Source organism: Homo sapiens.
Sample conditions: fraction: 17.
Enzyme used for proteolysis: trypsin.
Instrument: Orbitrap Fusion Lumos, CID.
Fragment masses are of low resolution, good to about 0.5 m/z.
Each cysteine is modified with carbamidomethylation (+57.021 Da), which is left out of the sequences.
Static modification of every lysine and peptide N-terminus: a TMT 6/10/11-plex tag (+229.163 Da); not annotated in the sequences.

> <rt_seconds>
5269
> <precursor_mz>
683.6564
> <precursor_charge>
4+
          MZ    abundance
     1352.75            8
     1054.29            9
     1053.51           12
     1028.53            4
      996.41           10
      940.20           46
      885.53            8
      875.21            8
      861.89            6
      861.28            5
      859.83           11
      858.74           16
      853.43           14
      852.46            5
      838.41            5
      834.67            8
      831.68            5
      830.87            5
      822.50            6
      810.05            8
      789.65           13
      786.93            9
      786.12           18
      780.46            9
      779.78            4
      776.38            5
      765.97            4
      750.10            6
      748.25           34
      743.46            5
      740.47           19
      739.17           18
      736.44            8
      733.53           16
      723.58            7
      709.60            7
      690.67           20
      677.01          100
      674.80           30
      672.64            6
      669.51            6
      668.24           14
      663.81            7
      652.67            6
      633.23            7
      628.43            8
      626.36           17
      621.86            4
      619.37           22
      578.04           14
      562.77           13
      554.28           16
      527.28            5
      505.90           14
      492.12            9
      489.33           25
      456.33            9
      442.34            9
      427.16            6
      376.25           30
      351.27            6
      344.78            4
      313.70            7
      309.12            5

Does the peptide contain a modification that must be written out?
Negative.

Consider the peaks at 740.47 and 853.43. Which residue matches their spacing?
Gap: 112.96 | Match: leucine or isoleucine (L/I) | Residue mass: 113.08

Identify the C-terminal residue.
K, lysine.

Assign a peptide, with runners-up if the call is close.
NKPIVNIDPQTAELNHLK
Reliability: 99%

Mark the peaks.
  313.70 y3++
  351.27 b2++
  376.25 y1+
  427.16 y5++
  456.33 b4++
  489.33 y2+
  505.90 b5++
  527.28 y7++
  562.77 b6++
  578.04 y8++
  619.37 b7++
  626.36 y3+
  677.01 b8++
  690.67 y10++
  740.47 y4+
  748.25 y11++
  780.46 b3-H2O+ or b10-H2O++
  786.12 b17+++
  789.65 b10++
  852.46 y13-H2O++
  853.43 y5+
  861.89 y13++
  940.20 b13++
  996.41 b14++
  1053.51 y7+ or b15++
  1352.75 b8+

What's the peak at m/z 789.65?
For m/z 789.65, the assignment is b10++: the first 10 residues (NKPIVNIDPQ), charge 2+.

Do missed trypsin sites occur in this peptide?
Missed sites: 0.